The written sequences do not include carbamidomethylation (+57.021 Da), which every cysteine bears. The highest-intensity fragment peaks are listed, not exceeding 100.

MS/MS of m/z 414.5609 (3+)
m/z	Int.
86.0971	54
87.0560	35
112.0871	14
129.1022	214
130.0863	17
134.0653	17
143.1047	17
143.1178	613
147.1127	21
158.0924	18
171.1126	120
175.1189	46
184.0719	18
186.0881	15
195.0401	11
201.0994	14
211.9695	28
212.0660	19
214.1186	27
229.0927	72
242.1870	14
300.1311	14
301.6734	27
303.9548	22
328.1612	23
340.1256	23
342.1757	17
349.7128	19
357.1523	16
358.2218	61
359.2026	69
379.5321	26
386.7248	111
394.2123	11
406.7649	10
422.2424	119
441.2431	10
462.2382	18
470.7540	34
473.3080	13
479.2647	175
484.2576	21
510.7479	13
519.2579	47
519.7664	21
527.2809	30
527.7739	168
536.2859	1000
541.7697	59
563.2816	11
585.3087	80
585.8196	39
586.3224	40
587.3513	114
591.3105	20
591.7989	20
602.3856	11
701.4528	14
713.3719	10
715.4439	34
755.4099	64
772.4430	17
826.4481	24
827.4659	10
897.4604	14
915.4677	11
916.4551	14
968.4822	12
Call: AVNNAGISRPSR
Confidence in the match: 0.99
Molecular formula: C50H88N20O17
Monoisotopic mass: 1240.6636 Da
Precursor mass error: -2.2 ppm
Matched intensity: 75%
Backbone bonds with an ion: 8 of 11
Protein match: Myomesin 2 (Myom2, Q14BI5)
Organism: Mus musculus
Explained peaks: 86.0971: imm L/I; 87.0560: imm N; 112.0871: imm R-NH3; 143.1178: a2; 158.0924: y1-NH3; 171.1126: b2; 175.1189: y1; 186.0881: internal NA; 201.0994: internal NN-CO; 214.1186: internal VN; 229.0927: internal NN; 300.1311: internal NNA; 301.6734: y5++; 328.1612: internal VNN; 342.1757: y3-NH3; 357.1523: internal NNAG; 359.2026: y3; 386.7248: y7++; 422.2424: y8++; 470.7540: y9-NH3++; 479.2647: y9++; 527.2809: y10-H2O++; 527.7739: y10-NH3++; 536.2859: y10++; 585.3087: y5-NH3; 585.8196: y11++; 586.3224: y11++ isotope; 755.4099: y7-NH3; 772.4430: y7; 826.4481: y8-NH3

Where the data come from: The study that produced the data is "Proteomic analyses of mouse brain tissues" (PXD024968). The biological material was derived from Mus musculus. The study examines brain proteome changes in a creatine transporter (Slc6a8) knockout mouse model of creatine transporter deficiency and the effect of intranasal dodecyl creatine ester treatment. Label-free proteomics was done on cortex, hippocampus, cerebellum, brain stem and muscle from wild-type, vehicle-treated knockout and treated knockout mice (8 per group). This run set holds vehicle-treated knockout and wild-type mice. Protease for the digest: trypsin. Fragmentation was carried out by HCD, with Q Exactive HF as the instrument.